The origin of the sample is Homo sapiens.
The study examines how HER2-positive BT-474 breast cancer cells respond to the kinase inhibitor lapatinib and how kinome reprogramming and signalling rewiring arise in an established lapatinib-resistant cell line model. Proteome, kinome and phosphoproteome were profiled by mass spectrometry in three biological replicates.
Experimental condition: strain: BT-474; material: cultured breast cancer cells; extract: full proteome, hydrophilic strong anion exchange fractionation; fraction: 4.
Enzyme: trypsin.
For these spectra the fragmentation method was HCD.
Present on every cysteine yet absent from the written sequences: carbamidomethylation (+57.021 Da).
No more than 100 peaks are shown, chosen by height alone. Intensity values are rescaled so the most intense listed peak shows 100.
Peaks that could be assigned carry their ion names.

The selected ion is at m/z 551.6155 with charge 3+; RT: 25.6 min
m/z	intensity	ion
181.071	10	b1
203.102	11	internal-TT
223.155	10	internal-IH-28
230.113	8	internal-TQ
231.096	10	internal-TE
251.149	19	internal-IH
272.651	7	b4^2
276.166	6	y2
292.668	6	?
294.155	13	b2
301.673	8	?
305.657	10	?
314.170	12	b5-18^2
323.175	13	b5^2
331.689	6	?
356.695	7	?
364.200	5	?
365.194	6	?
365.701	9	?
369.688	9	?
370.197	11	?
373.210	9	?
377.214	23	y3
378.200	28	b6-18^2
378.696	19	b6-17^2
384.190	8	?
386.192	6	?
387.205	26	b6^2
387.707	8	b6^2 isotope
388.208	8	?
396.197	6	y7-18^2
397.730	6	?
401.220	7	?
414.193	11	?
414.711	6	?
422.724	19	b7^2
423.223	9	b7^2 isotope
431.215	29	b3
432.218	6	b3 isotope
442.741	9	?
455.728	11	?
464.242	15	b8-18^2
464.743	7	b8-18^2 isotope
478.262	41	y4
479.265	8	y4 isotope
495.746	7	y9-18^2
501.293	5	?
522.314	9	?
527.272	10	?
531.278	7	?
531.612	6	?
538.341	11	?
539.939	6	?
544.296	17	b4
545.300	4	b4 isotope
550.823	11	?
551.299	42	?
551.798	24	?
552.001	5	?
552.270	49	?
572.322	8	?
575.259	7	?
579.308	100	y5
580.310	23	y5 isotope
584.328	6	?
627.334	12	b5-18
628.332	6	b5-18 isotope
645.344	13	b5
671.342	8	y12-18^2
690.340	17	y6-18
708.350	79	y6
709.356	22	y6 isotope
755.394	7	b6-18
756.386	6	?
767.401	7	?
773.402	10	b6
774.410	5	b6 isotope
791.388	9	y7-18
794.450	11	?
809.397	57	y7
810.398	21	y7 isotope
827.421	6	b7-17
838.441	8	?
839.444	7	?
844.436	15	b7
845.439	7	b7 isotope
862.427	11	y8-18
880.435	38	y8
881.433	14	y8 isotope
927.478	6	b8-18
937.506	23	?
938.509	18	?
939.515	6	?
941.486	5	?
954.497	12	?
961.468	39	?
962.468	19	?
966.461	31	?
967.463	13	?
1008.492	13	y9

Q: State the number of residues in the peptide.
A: It has 14 residues.

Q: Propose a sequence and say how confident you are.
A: [Carbamyl]-HIHITQATETTTTR
Posterior probability: 99%
Also possible: -

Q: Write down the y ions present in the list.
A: y2, y3, y4, y5, y6, y7, y8 and y9.

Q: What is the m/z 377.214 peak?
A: m/z 377.214 is y3: the last 3 residues (TTR), charge 1+.